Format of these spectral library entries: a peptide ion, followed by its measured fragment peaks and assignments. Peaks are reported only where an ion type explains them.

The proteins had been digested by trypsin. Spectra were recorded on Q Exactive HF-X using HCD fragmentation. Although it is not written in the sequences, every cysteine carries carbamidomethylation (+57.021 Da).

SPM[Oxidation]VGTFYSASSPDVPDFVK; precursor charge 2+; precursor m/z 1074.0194
{120.083, 5} imm F
{130.088, 3} y1-17
{147.115, 8} y1
{157.099, 8} a2
{185.095, 6} b2
{213.090, 7} int PD
{219.119, 5} int M[Oxidation]V-28
{245.099, 12} int PM[Oxidation]
{246.185, 6} y2
{247.116, 4} int M[Oxidation]V
{268.133, 8} b3-64
{314.121, 5} b3-18
{332.131, 23} b3
{344.168, 12} int PM[Oxidation]V
{360.160, 11} int PDF
{367.205, 4} b4-64
{393.255, 12} y3
{401.192, 4} int PM[Oxidation]VG
{403.207, 16} a4
{413.188, 3} b4-18
{424.226, 5} b5-64
{431.198, 24} b4
{459.231, 10} int VPDF
{470.210, 4} b5-18
{488.224, 10} b5
{508.285, 3} y4
{525.273, 3} b6-64
{571.263, 11} b6-18
{589.272, 9} b6
{605.338, 100} y5
{672.345, 4} b7-64
{704.408, 26} y6
{708.345, 4} a7
{718.333, 13} b7-18
{736.344, 8} b7
{835.409, 4} b8-64
{881.397, 6} b8-18
{899.408, 7} b8
{916.490, 32} y8
{1003.523, 13} y9
{1042.020, 5} p-64(2+)
{1065.019, 4} p-18(2+)
{1090.557, 18} y10
{1161.595, 14} y11
{1248.628, 29} y12
{1411.693, 23} y13
{1558.769, 12} y14
{1659.811, 6} y15
{1716.838, 14} y16
{1815.911, 3} y17
Confidence: 99%

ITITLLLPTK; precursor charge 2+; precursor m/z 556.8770
{129.104, 16} y1-18
{130.088, 13} y1-17
{147.115, 32} y1
{187.147, 80} a2
{197.131, 59} b2-18
{215.142, 72} b2
{310.217, 71} b3-18
{327.207, 7} y3-18
{328.228, 18} b3
{345.218, 100} y3
{411.269, 14} b4-18
{429.279, 8} b4
{458.304, 29} y4
{571.389, 22} y5
{684.475, 28} y6
{785.524, 68} y7
{898.609, 48} y8
{999.659, 25} y9
Confidence: 99%